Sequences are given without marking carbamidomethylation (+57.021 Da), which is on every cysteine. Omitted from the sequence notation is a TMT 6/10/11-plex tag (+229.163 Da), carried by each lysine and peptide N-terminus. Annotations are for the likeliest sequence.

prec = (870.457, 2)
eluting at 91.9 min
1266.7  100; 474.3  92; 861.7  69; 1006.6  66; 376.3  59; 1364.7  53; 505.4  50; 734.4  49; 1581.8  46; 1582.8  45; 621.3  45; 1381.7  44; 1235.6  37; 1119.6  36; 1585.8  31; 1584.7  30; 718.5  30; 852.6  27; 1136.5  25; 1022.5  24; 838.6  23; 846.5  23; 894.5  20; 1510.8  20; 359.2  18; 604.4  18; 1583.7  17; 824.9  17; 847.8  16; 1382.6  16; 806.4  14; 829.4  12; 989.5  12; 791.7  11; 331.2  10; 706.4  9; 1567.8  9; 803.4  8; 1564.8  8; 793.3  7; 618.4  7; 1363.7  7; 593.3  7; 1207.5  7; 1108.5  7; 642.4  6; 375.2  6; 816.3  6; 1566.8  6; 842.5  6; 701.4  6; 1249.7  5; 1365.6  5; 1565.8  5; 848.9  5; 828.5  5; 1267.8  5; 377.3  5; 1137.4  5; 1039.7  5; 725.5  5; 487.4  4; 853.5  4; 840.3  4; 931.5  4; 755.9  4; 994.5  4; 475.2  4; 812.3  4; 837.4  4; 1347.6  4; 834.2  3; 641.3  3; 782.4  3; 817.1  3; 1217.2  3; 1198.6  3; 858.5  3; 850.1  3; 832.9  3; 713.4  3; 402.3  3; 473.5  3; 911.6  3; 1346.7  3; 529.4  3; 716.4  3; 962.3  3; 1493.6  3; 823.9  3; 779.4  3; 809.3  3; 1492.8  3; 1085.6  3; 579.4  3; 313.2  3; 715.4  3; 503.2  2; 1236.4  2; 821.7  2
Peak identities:
y1 +K 376.3
y2 +E 505.4
y3 +V 604.4
y4 +N 718.5
y5 +Q 846.5
y6 +C 1006.6
y7 +L 1119.6
y8 +F 1266.7
y9 +D 1381.7
b1 +E 359.2
b2 +D 474.3
b3 +F 621.3
b4 +L 734.4
b5 +C 894.5
b6 +Q 1022.5
b7 +N 1136.5
b8 +V 1235.6
b9 +E 1364.7
y2-H2O 487.4
y4-NH3 701.4
y5-H2O 828.5
y5-NH3 829.4
y6-NH3 989.5
y8-NH3 1249.7
y9-H2O 1363.7
b4-H2O 716.4
b9-H2O 1346.7
b9-NH3 1347.6
a1 331.2
a3 593.3
a4 706.4
a6 994.5
precursor-H2O++ 861.7
y1 iso1 377.3
b2 iso1 475.2
b7 iso1 1137.4
b8 iso1 1236.4
y8 iso1 1267.8
b9 iso1 1365.6
y9 iso1 1382.6
First choice: EDFLCQNVEK
Est. probability: 99%
Modifications: only the fixed ones
Calculated monoisotopic mass: 1738.8966 Da
Backbone bonds with an ion: 9 of 9
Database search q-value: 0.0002
Protein match: Little elongation complex subunit 1 (ICE1, Q9Y2F5)
Protein positions: 275-284
Organism: Homo sapiens
Observed mass: 1738.899 Da

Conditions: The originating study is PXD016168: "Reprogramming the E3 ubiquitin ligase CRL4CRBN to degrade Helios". Sample organism: Homo sapiens. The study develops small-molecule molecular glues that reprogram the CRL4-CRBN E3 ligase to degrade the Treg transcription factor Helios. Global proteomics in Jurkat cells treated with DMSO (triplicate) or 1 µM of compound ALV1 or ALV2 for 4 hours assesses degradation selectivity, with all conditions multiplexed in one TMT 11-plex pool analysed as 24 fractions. Recorded for this sample: run type: fraction series; strain: Jurkat; material: cells; health: T-cell acute lymphoblastic leukemia cell line; time: 4 hours; tmt channels: vehicle (DMSO) x3, ALV1 1 µM, ALV2 1 µM; fraction: 7. The protease here was trypsin. MS2 spectra: CID, acquired on Orbitrap Fusion Lumos. Fragment tolerance: 0.5 m/z.